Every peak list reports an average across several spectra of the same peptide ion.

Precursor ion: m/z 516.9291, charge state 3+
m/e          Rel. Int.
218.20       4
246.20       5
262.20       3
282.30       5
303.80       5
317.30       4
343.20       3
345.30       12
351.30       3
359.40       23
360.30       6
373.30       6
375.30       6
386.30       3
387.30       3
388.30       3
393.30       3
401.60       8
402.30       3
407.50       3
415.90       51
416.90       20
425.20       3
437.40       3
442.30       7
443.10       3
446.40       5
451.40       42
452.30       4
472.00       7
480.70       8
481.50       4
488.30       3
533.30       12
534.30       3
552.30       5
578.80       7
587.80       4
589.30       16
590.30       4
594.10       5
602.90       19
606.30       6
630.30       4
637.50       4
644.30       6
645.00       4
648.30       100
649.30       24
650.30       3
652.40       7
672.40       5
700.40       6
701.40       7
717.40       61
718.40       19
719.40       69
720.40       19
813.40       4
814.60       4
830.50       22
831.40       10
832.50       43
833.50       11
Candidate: MNVPFQLADSALDK
Estimated confidence: confident
Other possibilities: none found
Theoretical neutral mass: 1547.7654 Da; Explained intensity: 76%; Protein match: Phosphoserine aminotransferase (serC, P23721); Location: 298-311; Species: Escherichia coli
Marked peaks: b2 (246.20), y2 (262.20), b3 (345.30), b6 2+ (359.40), y3 (375.30), b7 2+ (415.90), b4-NH3 (425.20), b4 (442.30), y4 (446.40), b8 2+ (451.40), y5 (533.30), y5 13C (534.30), b5 (589.30), b5 13C (590.30), y11 2+ (602.90), y6 (648.30), y6 13C (649.30), y12 2+ (652.40), b6 (717.40), b6 13C (718.40), y7 (719.40), y7 13C (720.40), b7 (830.50), b7 13C (831.40), y8 (832.50), y8 13C (833.50)

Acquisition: The sample originates from Escherichia coli. The peptide ions were fragmented by CID. Fragment masses are of low resolution, good to about 0.5 m/z.